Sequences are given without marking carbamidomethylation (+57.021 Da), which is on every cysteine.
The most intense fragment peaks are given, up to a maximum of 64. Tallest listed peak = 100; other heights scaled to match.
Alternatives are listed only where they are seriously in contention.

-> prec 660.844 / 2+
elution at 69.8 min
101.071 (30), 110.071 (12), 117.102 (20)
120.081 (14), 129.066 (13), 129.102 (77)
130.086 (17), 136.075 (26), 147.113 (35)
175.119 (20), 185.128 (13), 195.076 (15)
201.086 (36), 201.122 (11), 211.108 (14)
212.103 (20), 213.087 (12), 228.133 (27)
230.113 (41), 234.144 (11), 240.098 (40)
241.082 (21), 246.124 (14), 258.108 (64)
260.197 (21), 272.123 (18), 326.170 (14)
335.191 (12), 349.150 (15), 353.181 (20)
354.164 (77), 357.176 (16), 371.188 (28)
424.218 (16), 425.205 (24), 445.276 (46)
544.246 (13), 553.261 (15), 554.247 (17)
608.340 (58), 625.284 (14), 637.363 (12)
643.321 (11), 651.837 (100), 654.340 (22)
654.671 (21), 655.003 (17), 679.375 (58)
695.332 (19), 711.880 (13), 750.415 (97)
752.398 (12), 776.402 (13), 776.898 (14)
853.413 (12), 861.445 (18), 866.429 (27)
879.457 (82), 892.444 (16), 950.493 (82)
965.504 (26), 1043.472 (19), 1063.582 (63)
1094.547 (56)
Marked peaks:
y1 +K 147.113
y2 +L 260.197
y4 +GQ 445.276
y5 +Y 608.340
y6 +A 679.375
y7 +A 750.415
y8 +E 879.457
y9 +A 950.493
y10 +L 1063.582
b2 +QE 258.108
y1-H2O 129.102
y1-NH3 130.086
y8-H2O 861.445
b2-H2O 240.098
b2-NH3 241.082
b3-H2O 353.181
b3-NH3 354.164
b4-H2O 424.218
b4-NH3 425.205
b5-H2O 553.261
b5-NH3 554.247
b6-NH3 625.284
b7-H2O 695.332
b10-H2O 1043.472
a1 101.071
a2 230.113
prec-H2O++ 651.837
int(LA) 185.128
int(AE) 201.086
int(AEA) 272.123
int(YGQ) 349.150
immonium Y 136.075
ID: QELAEAAYGQLK
Reliability: 99%
Other candidates: none in contention
Modified residues: none
Molecular formula: C58H93N15O20
Monoisotopic mass: 1319.6721 Da
Bond coverage: 9 of 11
Order not fixed by the main ion series: Q1-E2, G9-Q10

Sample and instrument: The sample comes from Bacillus atrophaeus ATCC 9372. Conditions of this sample: strain: ATCC 9372; material: spores; extract: SDS-PAGE single band, trypsin digest. Digestion was done with trypsin. Acquisition was done on Q Exactive HF.